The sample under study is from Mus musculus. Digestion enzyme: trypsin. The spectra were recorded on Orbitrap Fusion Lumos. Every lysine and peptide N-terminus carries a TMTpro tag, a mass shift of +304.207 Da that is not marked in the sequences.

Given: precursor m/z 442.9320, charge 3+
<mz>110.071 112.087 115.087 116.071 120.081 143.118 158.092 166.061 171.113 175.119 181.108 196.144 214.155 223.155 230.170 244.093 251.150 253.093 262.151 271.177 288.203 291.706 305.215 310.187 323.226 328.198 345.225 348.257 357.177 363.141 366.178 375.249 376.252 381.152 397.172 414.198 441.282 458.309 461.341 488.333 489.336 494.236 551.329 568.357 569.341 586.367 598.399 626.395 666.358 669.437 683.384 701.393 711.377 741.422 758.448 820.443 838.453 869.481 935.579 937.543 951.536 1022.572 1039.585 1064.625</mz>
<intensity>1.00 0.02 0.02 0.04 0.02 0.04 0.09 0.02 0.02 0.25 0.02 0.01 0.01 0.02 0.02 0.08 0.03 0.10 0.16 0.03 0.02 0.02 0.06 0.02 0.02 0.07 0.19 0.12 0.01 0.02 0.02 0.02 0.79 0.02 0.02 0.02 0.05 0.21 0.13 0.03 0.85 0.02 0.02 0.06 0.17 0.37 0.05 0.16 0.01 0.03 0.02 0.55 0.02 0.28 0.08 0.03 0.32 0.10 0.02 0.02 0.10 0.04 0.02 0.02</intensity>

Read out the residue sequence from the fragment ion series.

Precursor m/z 442.9320, charge 3+, neutral mass 1325.774 Da.

y ions in order from the C-terminus, measured from water plus a proton (19.018):
y1 175.119: +156.101 = R
y2 288.203: +113.084 = L/I
y3 345.225: +57.022 = G
y4 458.309: +113.084 = L/I
y5 586.367: +128.058 = Q
y6 701.393: +115.026 = D
y7 838.453: +137.060 = H
y8 951.536: +113.083 = L/I
What is left from the last y ion to MH+: 375.25 = A with the terminal +304.21

b ladder, read from the N-terminal end, beginning with a proton (1.007):
b1 376.252: +375.245 = A with the terminal +304.21
b2 489.336: +113.084 = L/I
b3 626.395: +137.059 = H
b4 741.422: +115.027 = D
b5 869.481: +128.059 = Q
b7 1039.585: +170.104 = a gap (could be A + V, or G + L/I, in either order)
What is left from the last b ion to MH+ less water: 269.19 = a gap (could be L/I + R, in either order)

The matching sequence is ALHDQLGLR, which has a calculated mass of 1325.774 Da. The mass differences alone cannot distinguish L from I.

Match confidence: confident
Assignments:
  110.071 imm H
  489.336 b(2)
  376.252 b(1)
  701.393 y(6)
  586.367 y(5)
  838.453 y(7)
  741.422 b(4)
  175.119 y(1)
  458.309 y(4)
  345.225 y(3)
  569.341 y(5)-NH3
  626.395 b(3)
  461.341 a(2)
  348.257 a(1)
  253.093 internal HD
  951.536 y(8)
  869.481 b(5)
  158.092 y(1)-NH3
  244.093 internal DQ
  328.198 y(3)-NH3
  305.215 intact tag
  441.282 y(4)-NH3
  598.399 a(3)
  143.118 internal LG-CO
  271.177 y(2)-NH3
  820.443 y(7)-H2O
  251.150 internal LH
  683.384 y(6)-H2O
  112.087 imm R-NH3
  288.203 y(2)
  381.152 internal HDQ
  366.178 internal LHD
  414.198 internal DQLG
  494.236 internal LHDQ
  171.113 internal LG
  223.155 internal LH-CO
  1039.585 b(7)
  357.177 internal DQL